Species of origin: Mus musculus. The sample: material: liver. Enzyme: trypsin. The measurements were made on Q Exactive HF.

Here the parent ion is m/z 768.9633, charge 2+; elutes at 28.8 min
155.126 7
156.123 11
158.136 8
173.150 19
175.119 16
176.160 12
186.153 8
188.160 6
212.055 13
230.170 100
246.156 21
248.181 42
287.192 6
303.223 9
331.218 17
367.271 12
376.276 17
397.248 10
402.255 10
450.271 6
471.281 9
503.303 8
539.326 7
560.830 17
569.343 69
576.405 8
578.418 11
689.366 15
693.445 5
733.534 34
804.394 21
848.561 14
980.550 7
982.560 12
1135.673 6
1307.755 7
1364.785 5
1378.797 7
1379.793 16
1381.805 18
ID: (+229.16)-TATADDK(+229.16)K(+229.16)
Confidence: high
Mods: a TMT 6/10/11-plex tag on the N-terminus, a TMT 6/10/11-plex tag on K7 and a TMT 6/10/11-plex tag on K8; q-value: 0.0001; Order taken from the database: A4-D5
Explained peaks:
155.126 7 unassigned
156.123 11 unassigned
158.136 8 unassigned
173.150 19 unassigned
175.119 16 unassigned
176.160 12 unassigned
186.153 8 unassigned
188.160 6 unassigned
212.055 13 unassigned
230.170 100 whole tag
246.156 21 unassigned
248.181 42 unassigned
287.192 6 unassigned
303.223 9 a(1)
331.218 17 b(1)
367.271 12 unassigned
376.276 17 y(1)
397.248 10 unassigned
402.255 10 b(2)
450.271 6 unassigned
471.281 9 unassigned
503.303 8 b(3)
539.326 7 unassigned
560.830 17 unassigned
569.343 69 unassigned
576.405 8 unassigned
578.418 11 unassigned
689.366 15 b(5)
693.445 5 unassigned
733.534 34 y(2)
804.394 21 b(6)
848.561 14 y(3)
980.550 7 unassigned
982.560 12 unassigned
1135.673 6 y(6)
1307.755 7 unassigned
1364.785 5 unassigned
1378.797 7 unassigned
1379.793 16 unassigned
1381.805 18 unassigned